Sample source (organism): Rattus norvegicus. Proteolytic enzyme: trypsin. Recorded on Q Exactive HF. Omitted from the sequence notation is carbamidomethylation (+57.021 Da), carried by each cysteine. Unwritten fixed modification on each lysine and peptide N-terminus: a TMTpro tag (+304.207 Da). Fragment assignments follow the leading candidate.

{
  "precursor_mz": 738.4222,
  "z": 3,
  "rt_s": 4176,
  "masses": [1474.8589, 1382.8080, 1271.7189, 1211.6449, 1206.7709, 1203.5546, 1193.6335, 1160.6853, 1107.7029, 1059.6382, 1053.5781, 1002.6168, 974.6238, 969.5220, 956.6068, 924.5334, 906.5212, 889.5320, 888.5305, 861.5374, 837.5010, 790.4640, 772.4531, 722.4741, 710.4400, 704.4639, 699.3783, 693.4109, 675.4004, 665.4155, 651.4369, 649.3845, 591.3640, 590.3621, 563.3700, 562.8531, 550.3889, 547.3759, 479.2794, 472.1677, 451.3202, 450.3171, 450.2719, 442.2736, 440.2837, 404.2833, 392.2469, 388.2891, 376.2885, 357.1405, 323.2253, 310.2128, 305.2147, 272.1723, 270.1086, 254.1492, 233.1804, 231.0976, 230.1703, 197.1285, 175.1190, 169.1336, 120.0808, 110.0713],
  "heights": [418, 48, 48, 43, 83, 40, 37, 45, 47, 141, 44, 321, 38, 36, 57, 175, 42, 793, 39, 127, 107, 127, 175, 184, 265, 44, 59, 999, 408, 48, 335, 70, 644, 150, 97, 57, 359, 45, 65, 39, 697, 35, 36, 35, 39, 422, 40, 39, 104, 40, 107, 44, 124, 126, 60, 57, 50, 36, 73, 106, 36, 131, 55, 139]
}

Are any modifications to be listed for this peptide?
No.

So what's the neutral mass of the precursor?
Neutral mass: 2212.245 Da; formula: (m/z − 1.00728) × 3.

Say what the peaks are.
m/z 451.3202: y(1) +K
m/z 550.3889: y(2) +V
m/z 651.4369: y(3) +T
m/z 722.4741: y(4) +A
m/z 837.5010: y(5) +D
m/z 924.5334: y(6) +S
m/z 1053.5781: y(7) +E
m/z 1211.6449: y(9) +GT
m/z 392.2469: b(1) +S
m/z 479.2794: b(2) +S
m/z 693.4109: b(4) +LT
m/z 790.4640: b(5) +P
m/z 889.5320: b(6) +V
m/z 1002.6168: b(7) +L
m/z 1059.6382: b(8) +G
m/z 1160.6853: b(9) +T
m/z 704.4639: y(4)-H2O
m/z 906.5212: y(6)-H2O
m/z 1193.6335: y(9)-H2O
m/z 675.4004: b(4)-H2O
m/z 772.4531: b(5)-H2O
m/z 1271.7189: b(10)-H2O
m/z 665.4155: a(4)
m/z 861.5374: a(6)
m/z 974.6238: a(7)
m/z 169.1336: PV-CO internal
m/z 197.1285: PV internal
m/z 231.0976: TE internal
m/z 310.2128: PVL internal
m/z 305.2147: cleaved tag

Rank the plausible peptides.
SSLTPVLGTESDATVK
Conf.: near certain, 99%

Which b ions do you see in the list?
b1, b2, b4, b5, b6, b7, b8 and b9.

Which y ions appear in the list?
y1, y2, y3, y4, y5, y6, y7 and y9.

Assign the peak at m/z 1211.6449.
The peak at m/z 1211.6449 is the ion y(9), which here means the last 9 residues (GTESDATVK), charge 1+.